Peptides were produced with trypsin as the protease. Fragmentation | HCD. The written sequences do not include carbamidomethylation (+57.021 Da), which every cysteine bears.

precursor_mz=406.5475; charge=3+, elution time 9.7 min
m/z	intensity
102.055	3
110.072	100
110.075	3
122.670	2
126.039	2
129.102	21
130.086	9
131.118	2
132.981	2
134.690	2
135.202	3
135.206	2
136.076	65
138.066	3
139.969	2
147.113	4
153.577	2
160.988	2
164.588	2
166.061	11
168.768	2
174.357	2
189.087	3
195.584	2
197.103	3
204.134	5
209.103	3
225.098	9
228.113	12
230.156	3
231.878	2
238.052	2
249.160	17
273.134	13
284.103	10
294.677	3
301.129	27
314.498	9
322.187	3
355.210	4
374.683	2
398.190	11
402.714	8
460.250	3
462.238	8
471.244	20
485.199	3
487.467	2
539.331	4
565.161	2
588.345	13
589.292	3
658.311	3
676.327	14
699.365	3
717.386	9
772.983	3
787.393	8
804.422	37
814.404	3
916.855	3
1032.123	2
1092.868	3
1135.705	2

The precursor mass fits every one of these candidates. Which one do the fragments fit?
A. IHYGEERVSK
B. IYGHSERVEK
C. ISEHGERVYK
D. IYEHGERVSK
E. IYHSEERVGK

It's E: IYHSEERVGK.

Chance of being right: 0.99
Explained peaks: y1 at 147.11, y2 at 204.13, y4^2+ at 230.16, y5 at 588.35, y5^2+ at 294.68, y6 at 717.39, y7 at 804.42, y7^2+ at 402.71, y8^2+ at 471.24, y8^3+ at 314.50, y1-H2O at 129.10, y1-NH3 at 130.09, y7-NH3 at 787.39, y8-H2O^2+ at 462.24, a2 at 249.16, internal HS-CO at 197.10, internal HS at 225.10, internal YH-CO at 273.13, internal YH at 301.13, immonium E at 102.06, immonium H at 110.07, immonium Y at 136.08